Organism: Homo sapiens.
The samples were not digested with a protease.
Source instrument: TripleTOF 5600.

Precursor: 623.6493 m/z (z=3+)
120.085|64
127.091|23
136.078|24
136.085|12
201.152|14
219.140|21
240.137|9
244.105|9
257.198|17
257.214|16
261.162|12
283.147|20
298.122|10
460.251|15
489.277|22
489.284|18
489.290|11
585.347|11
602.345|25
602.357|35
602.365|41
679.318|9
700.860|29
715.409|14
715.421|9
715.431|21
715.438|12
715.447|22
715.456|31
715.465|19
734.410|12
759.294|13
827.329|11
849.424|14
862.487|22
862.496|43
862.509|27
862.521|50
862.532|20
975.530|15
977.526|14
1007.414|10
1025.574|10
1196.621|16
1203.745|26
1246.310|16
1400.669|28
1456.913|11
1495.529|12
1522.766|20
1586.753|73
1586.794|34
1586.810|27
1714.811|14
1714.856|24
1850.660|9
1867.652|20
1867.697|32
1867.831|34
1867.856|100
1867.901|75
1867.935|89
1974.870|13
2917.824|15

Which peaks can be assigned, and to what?
immonium Y	136.078
y4	489.277
y5-NH3	585.347
y5	602.365
y12++	700.860
y6	715.447
b8-NH3	827.329
y14-NH3++	849.424
y7	862.509
b9	1007.414
y8	1025.574
y10	1196.621
y13	1586.794
y14	1714.856

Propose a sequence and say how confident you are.
GPQWGM[+15.9949]NGYFLIERGK
How sure: 0.90